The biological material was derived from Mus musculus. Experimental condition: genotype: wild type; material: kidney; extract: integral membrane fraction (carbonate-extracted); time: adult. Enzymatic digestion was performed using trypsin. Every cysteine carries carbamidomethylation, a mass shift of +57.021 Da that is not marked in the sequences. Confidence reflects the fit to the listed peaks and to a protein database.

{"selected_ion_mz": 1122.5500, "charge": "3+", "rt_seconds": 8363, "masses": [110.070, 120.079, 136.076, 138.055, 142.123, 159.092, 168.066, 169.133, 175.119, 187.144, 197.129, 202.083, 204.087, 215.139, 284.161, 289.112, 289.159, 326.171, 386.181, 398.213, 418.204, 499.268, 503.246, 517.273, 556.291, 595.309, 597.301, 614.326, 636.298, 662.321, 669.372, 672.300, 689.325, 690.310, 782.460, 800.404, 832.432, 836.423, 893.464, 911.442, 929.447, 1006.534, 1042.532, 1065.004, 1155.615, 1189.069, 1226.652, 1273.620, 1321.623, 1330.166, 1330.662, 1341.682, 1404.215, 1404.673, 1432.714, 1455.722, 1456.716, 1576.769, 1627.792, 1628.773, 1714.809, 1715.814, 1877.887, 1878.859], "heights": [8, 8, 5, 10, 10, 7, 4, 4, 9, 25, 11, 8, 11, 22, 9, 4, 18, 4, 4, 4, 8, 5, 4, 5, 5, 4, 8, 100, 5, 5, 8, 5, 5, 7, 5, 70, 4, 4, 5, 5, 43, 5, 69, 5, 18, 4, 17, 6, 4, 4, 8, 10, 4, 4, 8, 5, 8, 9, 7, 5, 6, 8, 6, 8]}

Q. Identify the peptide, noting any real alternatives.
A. ITSNSGFLGLTFHLYSGDNDAILEWPVENR
ID confidence: 0.99
Runners-up: none close

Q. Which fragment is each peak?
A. {"614.326": "y5", "800.404": "y6", "1042.532": "y8", "929.447": "y7", "187.144": "a2", "215.139": "b2", "1155.615": "y9", "289.159": "y2", "1226.652": "y10", "197.129": "b2-H2O", "1341.682": "y11", "284.161": "b3-H2O", "175.119": "y1", "1330.662": "y23++ 13C", "110.070": "imm. H", "202.083": "SN internal", "597.301": "y5-NH3", "1456.716": "y12 13C", "1715.814": "y15 13C", "120.079": "imm. F", "418.204": "y3", "159.092": "imm. W", "690.310": "b7-NH3", "1273.620": "y22++", "1714.809": "y15", "689.325": "b7-H2O", "136.076": "imm. Y", "499.268": "LTFH internal", "517.273": "y4", "1455.722": "y12", "911.442": "y7-H2O", "326.171": "PVE internal", "289.112": "SNS internal", "503.246": "b5", "386.181": "TFH internal", "1330.166": "y23++"}

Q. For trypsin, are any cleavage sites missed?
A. Count: 0.

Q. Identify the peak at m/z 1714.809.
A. The ion at m/z 1714.809 is y15, corresponding to the last 15 residues (SGDNDAILEWPVENR), charge 1+.

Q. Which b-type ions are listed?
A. b2 and b5.

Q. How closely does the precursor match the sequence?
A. Error in ppm: -2.4 (calculated m/z 1122.5527).